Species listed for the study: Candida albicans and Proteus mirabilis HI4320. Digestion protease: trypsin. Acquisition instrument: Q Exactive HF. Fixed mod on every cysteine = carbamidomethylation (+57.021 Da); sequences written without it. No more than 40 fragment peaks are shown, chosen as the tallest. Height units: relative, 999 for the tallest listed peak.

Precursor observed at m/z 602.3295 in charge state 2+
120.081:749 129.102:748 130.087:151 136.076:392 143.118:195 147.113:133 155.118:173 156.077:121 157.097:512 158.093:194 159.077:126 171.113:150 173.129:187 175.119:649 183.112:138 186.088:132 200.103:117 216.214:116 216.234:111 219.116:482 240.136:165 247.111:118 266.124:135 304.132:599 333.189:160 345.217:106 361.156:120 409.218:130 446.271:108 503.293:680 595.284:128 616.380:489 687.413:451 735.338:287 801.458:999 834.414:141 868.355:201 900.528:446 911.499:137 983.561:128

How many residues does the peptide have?
Residues: 12.

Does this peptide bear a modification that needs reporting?
The answer is yes: oxidation on M3.

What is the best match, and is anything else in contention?
1. GVM[+15.9949]VNALGLASR: 99%

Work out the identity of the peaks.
[(801.458, "y8+"), (129.102, "a2+"), (503.293, "y5+"), (175.119, "y1+"), (304.132, "b3+"), (157.097, "b2+"), (616.380, "y6+"), (219.116, "internal VM[+15.9949]-CO"), (687.413, "y7+"), (900.528, "y9+"), (143.118, "internal LG-CO"), (158.093, "y1-NH3+"), (240.136, "b3-CH4SO+"), (333.189, "y3+"), (171.113, "internal LG"), (186.088, "internal NA"), (983.561, "y10-CH4SO+"), (159.077, "internal AS"), (361.156, "internal M[+15.9949]VN"), (247.111, "internal VM[+15.9949]"), (446.271, "y4+")]

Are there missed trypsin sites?
No, none.